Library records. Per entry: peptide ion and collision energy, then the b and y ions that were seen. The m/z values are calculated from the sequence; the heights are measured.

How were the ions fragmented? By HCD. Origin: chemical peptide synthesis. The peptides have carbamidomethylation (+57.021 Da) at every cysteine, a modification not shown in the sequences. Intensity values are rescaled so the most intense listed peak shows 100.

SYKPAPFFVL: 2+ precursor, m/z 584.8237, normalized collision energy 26
132.102/9.3% y_1
231.170/44.9% y_2
251.103/2.4% b_2
322.674/3.4% b_6++
378.239/3.2% y_3
379.198/3.6% b_3
396.208/6.7% b_7++
469.742/20.5% b_8++
519.276/4.3% b_9++
541.308/1.9% y_9++
547.287/8.7% b_5
622.360/6.8% y_5
790.450/9.2% y_7
791.409/50.1% b_7
918.545/9.3% y_8
938.477/100.0% b_8
1037.546/13.2% b_9

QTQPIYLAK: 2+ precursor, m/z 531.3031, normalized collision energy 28
147.113/10.8% y_1
218.150/12.5% y_2
230.114/10.6% b_2
331.234/10.0% y_3
352.721/14.4% y_6++
358.172/2.3% b_3
467.274/1.0% y_8++
494.297/20.3% y_4
607.381/5.5% y_5
704.434/100.0% y_6
731.372/0.9% b_6
832.493/12.2% y_7
915.493/1.6% b_8
933.540/7.1% y_8

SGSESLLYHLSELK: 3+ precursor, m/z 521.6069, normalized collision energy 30
145.061/68.2% b_2
147.113/67.3% y_1
232.093/32.0% b_3
260.197/49.4% y_2
363.711/10.3% y_6++
445.243/12.2% y_7++
476.271/32.2% y_4
501.785/22.9% y_8++
558.327/28.4% y_9++
589.356/31.4% y_5
601.843/100.0% y_10++
666.364/58.6% y_11++
709.880/80.1% y_12++
726.414/38.5% y_6
738.391/65.1% y_13++
889.478/45.0% y_7
1002.562/34.4% y_8
1202.678/10.8% y_10

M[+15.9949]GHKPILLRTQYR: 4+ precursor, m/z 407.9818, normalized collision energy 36
175.119/36.7% y_1
338.182/5.3% y_2
362.198/5.0% y_5++
418.741/42.6% y_6++
475.283/100.0% y_7++
531.816/37.4% b_9++
531.825/37.4% y_8++
567.289/18.3% y_4
580.351/60.7% y_9++
644.398/9.0% y_10++